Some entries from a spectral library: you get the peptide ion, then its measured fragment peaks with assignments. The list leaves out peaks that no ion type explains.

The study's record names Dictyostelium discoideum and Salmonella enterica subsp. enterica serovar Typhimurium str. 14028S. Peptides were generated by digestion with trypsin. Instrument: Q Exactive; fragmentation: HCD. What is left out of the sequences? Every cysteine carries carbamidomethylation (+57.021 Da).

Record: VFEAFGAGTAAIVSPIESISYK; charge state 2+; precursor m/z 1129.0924
120.081 → 355 (imm(F))
147.111 → 66 (y1)
201.087 → 78 (int EA)
219.149 → 349 (a2)
247.143 → 604 (b2)
276.135 → 112 (int AFG)
277.117 → 250 (int FE)
310.177 → 65 (y2)
340.185 → 91 (int PIE)
348.154 → 388 (int FEA)
376.186 → 330 (b3)
397.207 → 284 (y3)
427.218 → 80 (int SPIE)
447.221 → 380 (b4)
495.221 → 85 (int FEAF)
576.279 → 97 (b5-H2O)
597.320 → 314 (y5)
726.366 → 287 (y6)
779.361 → 125 (b8)
862.405 → 100 (b9-H2O)
933.429 → 91 (b10-H2O)
936.503 → 966 (y8)
1023.531 → 985 (y9)
1122.600 → 999 (y10)
1235.690 → 540 (y11)
1306.712 → 824 (y12)
1377.740 → 442 (y13)
1535.831 → 534 (y15)
Probability correct: 0.99

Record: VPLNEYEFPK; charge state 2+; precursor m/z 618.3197
102.055 → 86 (imm(E))
120.081 → 503 (imm(F))
129.102 → 335 (y1-H2O)
130.086 → 232 (y1-NH3)
136.075 → 595 (imm(Y))
147.113 → 421 (y1)
169.133 → 328 (a2)
183.148 → 953 (int PL-CO)
197.128 → 400 (b2)
211.143 → 437 (int PL)
226.154 → 205 (y2-H2O)
228.134 → 41 (int LN)
244.164 → 979 (y2)
293.112 → 48 (int EY)
310.211 → 59 (b3)
325.187 → 134 (int PLN)
391.233 → 386 (y3)
454.227 → 160 (int PLNE)
520.275 → 54 (y4)
536.194 → 163 (int NEYE)
560.261 → 75 (y9-NH3++)
568.783 → 999 (y9++)
683.331 → 166 (y5)
812.374 → 83 (y6)
926.420 → 925 (y7)
1022.488 → 51 (y8-NH3)
1039.502 → 594 (y8)
1136.543 → 166 (y9)
Probability correct: 0.99